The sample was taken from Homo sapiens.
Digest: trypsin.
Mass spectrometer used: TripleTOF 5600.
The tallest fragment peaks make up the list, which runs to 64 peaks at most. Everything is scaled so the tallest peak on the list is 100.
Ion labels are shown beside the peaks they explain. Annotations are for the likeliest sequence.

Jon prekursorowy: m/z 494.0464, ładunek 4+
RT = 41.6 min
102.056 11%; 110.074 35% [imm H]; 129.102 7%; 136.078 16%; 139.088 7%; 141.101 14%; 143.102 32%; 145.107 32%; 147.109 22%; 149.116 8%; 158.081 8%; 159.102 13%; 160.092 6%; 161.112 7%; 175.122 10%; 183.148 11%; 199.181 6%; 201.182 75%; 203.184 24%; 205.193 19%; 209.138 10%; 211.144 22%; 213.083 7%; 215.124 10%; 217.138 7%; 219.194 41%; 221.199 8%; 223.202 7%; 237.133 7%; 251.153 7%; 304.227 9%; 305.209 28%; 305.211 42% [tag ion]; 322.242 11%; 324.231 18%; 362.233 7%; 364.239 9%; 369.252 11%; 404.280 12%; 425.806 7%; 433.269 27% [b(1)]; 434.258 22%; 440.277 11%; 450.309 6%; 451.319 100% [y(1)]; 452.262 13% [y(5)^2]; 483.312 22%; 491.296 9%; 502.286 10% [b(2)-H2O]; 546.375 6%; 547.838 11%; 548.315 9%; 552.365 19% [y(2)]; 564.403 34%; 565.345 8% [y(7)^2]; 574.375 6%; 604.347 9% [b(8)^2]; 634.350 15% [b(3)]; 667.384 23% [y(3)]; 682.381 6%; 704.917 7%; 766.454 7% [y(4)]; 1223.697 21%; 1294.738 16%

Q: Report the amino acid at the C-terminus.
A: Lysine (K)

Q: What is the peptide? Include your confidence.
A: (itraq8)-QSNPLLIHVDTK(itraq8), probability 99%

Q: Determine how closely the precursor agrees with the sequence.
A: Using the theoretical m/z of 494.0464, one obtains an error of -0.1 ppm.

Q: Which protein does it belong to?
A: Prolyl endopeptidase (PREP, P48147), residues 666 to 677.

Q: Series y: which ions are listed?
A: y1, y2, y3, y4, y5 and y7.

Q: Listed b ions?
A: b1, b3 and b8.